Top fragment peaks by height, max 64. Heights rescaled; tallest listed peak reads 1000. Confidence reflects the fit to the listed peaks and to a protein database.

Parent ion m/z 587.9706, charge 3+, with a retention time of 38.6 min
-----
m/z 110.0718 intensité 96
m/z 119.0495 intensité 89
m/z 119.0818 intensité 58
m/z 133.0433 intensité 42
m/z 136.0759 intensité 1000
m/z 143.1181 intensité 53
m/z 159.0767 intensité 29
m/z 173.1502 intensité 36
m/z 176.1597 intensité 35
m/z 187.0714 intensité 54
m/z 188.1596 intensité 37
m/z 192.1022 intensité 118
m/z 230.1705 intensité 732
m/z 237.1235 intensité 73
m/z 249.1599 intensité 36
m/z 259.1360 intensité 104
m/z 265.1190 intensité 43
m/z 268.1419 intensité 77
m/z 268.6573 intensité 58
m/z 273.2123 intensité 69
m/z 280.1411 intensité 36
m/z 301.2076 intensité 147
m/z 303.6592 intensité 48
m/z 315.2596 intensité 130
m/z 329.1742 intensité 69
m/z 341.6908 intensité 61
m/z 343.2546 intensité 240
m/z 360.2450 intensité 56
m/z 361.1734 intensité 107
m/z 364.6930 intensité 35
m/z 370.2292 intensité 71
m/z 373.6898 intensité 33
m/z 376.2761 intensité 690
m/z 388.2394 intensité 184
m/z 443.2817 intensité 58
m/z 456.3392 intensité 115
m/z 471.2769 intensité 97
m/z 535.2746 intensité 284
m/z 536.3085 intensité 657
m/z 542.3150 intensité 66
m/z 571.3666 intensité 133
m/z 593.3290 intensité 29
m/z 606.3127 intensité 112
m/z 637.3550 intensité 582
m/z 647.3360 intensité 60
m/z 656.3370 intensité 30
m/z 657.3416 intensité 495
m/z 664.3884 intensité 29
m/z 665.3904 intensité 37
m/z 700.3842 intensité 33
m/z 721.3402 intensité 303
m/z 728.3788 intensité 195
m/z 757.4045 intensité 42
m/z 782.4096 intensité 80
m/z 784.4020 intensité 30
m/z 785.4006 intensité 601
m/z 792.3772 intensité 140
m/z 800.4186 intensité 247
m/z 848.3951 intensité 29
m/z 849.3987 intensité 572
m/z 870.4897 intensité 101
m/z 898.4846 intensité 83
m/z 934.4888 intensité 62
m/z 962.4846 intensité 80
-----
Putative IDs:
1. (tmt)-ASM(ox)ADAGLYTC(cam)K(tmt), near certain
Mods: a TMT 6/10/11-plex tag on the N-terminus, oxidation on M3, carbamidomethylation on C11 and a TMT 6/10/11-plex tag on K12; Calculated mass: 1760.8843 Da; Precursor mass error: +3.2 ppm; Cleavages seen: 11 of 11; Protein: Titin (Ttn, A2ASS6); Location: 9200-9211; Organism: Mus musculus
Fragment ions:
133.0433 → immonium C(cam)
136.0759 → immonium Y
159.0767 → AD-28 internal
187.0714 → AD internal
230.1705 → cleaved tag
237.1235 → YT-28 internal
265.1190 → YT internal
268.6573 → y2(2+)
273.2123 → a1
301.2076 → b1
360.2450 → a2
370.2292 → b2-18
376.2761 → y1
388.2394 → b2
471.2769 → b3-64
535.2746 → b3
536.3085 → y2
542.3150 → b4-64
606.3127 → b4
637.3550 → y3
657.3416 → b5-64
721.3402 → b5
728.3788 → b6-64
782.4096 → y4-18
785.4006 → b7-64
792.3772 → b6
800.4186 → y4
849.3987 → b7
898.4846 → b8-64
934.4888 → a8
962.4846 → b8

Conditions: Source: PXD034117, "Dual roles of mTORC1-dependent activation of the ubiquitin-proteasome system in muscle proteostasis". The biological source of the sample is Mus musculus. Sample details: material: skeletal muscle. Proteolysis: trypsin. The instrument in this experiment was Q Exactive HF.